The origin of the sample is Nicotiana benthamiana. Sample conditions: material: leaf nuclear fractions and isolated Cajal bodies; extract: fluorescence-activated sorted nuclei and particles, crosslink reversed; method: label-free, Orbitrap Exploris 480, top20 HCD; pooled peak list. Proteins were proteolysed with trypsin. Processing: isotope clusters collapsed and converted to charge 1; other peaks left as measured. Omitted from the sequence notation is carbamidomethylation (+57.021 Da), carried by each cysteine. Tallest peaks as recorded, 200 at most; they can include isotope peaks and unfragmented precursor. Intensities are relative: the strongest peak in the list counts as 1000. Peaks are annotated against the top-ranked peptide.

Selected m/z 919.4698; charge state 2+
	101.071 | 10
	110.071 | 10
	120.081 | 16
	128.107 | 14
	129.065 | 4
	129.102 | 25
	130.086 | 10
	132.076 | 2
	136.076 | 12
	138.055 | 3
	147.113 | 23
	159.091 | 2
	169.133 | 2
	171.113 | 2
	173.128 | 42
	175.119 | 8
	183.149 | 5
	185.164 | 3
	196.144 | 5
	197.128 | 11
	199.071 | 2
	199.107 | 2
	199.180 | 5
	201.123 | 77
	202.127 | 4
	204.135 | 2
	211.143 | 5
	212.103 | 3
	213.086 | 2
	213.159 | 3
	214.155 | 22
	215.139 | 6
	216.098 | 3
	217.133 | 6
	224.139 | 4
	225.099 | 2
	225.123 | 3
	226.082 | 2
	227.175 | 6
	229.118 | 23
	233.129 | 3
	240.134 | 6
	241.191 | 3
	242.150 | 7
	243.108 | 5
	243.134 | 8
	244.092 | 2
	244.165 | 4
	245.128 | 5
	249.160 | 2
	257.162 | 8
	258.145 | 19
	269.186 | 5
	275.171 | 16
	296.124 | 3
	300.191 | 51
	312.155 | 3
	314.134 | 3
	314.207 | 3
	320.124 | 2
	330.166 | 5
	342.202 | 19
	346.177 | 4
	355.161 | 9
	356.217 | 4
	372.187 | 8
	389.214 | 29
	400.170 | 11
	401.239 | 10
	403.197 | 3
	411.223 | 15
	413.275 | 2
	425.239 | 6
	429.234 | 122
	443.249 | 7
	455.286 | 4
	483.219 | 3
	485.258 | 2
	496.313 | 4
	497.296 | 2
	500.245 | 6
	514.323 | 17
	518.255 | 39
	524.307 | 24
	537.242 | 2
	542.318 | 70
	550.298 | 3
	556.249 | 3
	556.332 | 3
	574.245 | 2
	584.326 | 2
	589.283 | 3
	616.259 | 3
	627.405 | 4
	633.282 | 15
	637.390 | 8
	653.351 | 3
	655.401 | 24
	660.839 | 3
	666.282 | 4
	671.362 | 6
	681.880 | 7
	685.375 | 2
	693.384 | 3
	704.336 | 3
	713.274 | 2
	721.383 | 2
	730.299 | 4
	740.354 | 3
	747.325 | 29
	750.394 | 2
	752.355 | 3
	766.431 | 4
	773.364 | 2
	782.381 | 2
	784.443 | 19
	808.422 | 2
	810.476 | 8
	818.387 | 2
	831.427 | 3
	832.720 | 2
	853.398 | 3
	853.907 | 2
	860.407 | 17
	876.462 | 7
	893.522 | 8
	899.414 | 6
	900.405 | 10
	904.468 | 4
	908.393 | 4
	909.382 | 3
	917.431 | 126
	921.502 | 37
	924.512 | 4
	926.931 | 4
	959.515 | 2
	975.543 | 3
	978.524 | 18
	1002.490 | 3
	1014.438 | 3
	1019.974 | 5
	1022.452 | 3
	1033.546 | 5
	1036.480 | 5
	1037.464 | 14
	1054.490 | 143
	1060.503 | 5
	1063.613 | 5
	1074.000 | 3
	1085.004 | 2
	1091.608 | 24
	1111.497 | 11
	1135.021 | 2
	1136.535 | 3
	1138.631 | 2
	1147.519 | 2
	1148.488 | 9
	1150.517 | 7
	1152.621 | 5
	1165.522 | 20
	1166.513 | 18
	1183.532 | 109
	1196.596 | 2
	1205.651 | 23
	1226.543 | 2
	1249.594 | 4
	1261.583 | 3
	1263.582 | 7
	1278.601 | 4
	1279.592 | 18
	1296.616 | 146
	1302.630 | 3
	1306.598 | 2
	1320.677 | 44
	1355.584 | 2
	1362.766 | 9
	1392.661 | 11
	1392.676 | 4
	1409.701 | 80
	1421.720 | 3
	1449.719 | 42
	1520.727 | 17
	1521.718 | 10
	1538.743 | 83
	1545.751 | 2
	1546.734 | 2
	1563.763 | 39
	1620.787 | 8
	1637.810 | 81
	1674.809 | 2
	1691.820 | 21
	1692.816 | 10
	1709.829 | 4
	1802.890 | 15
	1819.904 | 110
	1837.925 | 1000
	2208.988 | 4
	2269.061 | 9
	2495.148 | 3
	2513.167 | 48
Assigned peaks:
- 147.113: y1 +K
- 275.171: y2 +Q
- 389.214: y3 +N
- 518.255: y4 +E
- 633.282: y5 +D
- 747.325: y6 +N
- 860.407: y7 +L
- 917.431: y8 +G
- 1054.490: y9 +H
- 1183.532: y10 +E
- 1296.616: y11 +I
- 1409.701: y12 +I
- 1538.743: y13 +E
- 1637.810: y14 +V
- 201.123: b2 +SL
- 300.191: b3 +V
- 429.234: b4 +E
- 542.318: b5 +I
- 655.401: b6 +I
- 784.443: b7 +E
- 921.502: b8 +H
- 978.524: b9 +G
- 1091.608: b10 +L
- 1205.651: b11 +N
- 1320.677: b12 +D
- 660.839: b12 2+
- 1449.719: b13 +E
- 1563.763: b14 +N
- 782.381: b14 2+
- 1691.820: b15 +Q
- 129.102: y1-H2O
- 130.086: y1-NH3
- 257.162: y2-H2O
- 258.145: y2-NH3
- 372.187: y3-NH3
- 500.245: y4-H2O
- 616.259: y5-NH3
- 730.299: y6-NH3
- 899.414: y8-H2O
- 900.405: y8-NH3
- 1036.480: y9-H2O
- 1037.464: y9-NH3
- 1165.522: y10-H2O
- 1278.601: y11-H2O
- 1279.592: y11-NH3
- 1392.661: y12-NH3
- 1520.727: y13-H2O
- 1620.787: y14-NH3
- 411.223: b4-H2O
- 524.307: b5-H2O
- 637.390: b6-H2O
- 766.431: b7-H2O
- 1545.751: b14-H2O
- 1546.734: b14-NH3
- 1674.809: b15-NH3
- 173.128: a2
- 401.239: a4
- 514.323: a5
- 627.405: a6
- 1063.613: a10
- 1421.720: a13
- 1837.925: precursor
- 171.113: internal GL
- 185.164: internal LV-CO
- 199.180: internal II-CO
- 213.159: internal LV
- 215.139: internal EI-CO
- 216.098: internal EN-CO
- 225.123: internal EI-H2O
- 226.082: internal EN-H2O
- 227.175: internal II
- 229.118: internal VE
- 243.108: internal NQ
- 243.134: internal EI
- 244.092: internal EN
- 342.202: internal LVE
- 356.217: internal EII
- 455.286: internal LVEI
- 485.258: internal EIIE
- 101.071: imm Q
- 110.071: imm H
- 202.127: b2 iso1
- 1521.718: y13-H2O iso1
- 1692.816: b15 iso1
Rank 1: SLVEIIEHGLNDENQK [almost certain, 99%]
Theoretical neutral mass: 1836.9218 Da
Mass error: +1.8 ppm
Cleavages seen: 14 of 15
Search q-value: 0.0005
Precursor neutral mass: 1836.925 Da
Residues whose order the peaks leave open: S1-L2